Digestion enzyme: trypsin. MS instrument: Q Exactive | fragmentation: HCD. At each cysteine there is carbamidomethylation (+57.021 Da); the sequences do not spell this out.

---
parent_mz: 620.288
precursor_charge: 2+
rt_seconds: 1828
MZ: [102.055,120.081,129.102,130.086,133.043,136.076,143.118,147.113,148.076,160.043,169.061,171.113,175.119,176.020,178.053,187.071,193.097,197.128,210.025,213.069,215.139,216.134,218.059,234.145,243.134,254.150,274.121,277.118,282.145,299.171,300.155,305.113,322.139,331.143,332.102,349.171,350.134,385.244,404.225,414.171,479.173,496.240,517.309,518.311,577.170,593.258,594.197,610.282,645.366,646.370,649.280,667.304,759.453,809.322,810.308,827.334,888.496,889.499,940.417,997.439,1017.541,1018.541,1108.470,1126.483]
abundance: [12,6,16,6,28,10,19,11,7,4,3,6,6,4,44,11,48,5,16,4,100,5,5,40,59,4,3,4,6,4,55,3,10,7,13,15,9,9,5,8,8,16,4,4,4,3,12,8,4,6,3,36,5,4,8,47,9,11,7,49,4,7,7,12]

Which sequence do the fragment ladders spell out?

The neutral mass is 1238.561 Da for the 2+ precursor at m/z 620.288.

Series: y; read from: C-terminus; start: water plus a proton (19.018):
y1 147.113: +128.095 = K
y2 234.145: +87.032 = S
y3 349.171: +115.026 = D
y4 496.240: +147.069 = F
y5 610.282: +114.042 = N
y6 667.304: +57.022 = G
y7 827.334: +160.030 = C(+57.02)
y8 940.417: +113.083 = L/I
y9 997.439: +57.022 = G
y10 1126.483: +129.044 = E
Last y ion to MH+: 113.09 = L/I

Reading the b ions from the N-terminus, with a proton (1.007) as the start:
b2 243.134: +242.127 = possibly E + L/I, or K + N (order not shown)
b3 300.155: +57.021 = G

Spectrum assigned to IEGLCGNFDSK (calc. 1238.560 Da). Caveat: nothing in these steps tells L from I.

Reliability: 99%
Interpreted peaks:
mz,ion
147.11,y1
234.15,y2
349.17,y3
496.24,y4
610.28,y5
667.30,y6
827.33,y7
414.17,y7(2+)
940.42,y8
997.44,y9
1126.48,y10
243.13,b2
300.16,b3
129.10,y1-18
130.09,y1-17
216.13,y2-18
593.26,y5-17
809.32,y7-18
810.31,y7-17
1108.47,y10-18
282.15,b3-18
215.14,a2
143.12,internal GL-28
169.06,internal EG-18
171.11,internal GL
187.07,internal EG
218.06,internal CG
274.12,internal LC
331.14,internal GLC
332.10,internal CGN
350.13,internal FDS
479.17,internal CGNF
102.06,Imm-E
120.08,Imm-F
133.04,Imm-C(cam)